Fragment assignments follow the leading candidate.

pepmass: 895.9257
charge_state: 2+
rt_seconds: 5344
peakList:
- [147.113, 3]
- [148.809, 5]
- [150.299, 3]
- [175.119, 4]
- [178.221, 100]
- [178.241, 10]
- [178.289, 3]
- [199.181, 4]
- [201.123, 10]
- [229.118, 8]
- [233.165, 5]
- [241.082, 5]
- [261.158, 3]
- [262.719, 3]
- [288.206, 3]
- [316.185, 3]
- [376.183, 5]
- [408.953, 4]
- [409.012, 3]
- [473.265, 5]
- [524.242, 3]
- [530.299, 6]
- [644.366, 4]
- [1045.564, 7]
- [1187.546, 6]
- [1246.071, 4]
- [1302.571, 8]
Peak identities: {"y1 +K": 147.113, "y4 +PQT": 473.265, "y5 +G": 530.299, "y11": 1187.546, "y12 +D": 1302.571, "b2 +DI": 229.118, "b3 +F": 376.183, "a2": 201.123}
Best hit: DIFIDGLDEDQGPQTK, 90%
Modified residues: none; Molecular formula: C77H119N19O30; Mass error: -0.1 ppm; Backbone bonds with an ion: 7 of 15; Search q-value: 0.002; Observed mass: 1789.837 Da; Peptide ends: one end was not made by the enzyme

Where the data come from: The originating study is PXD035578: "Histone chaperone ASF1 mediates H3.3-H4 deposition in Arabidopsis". Taxon: Arabidopsis thaliana. Recorded for this sample: strain: Col-0; method: IP-MS, 140 min gradient, Orbitrap. Enzyme: trypsin. Tandem mass spectra were obtained by HCD.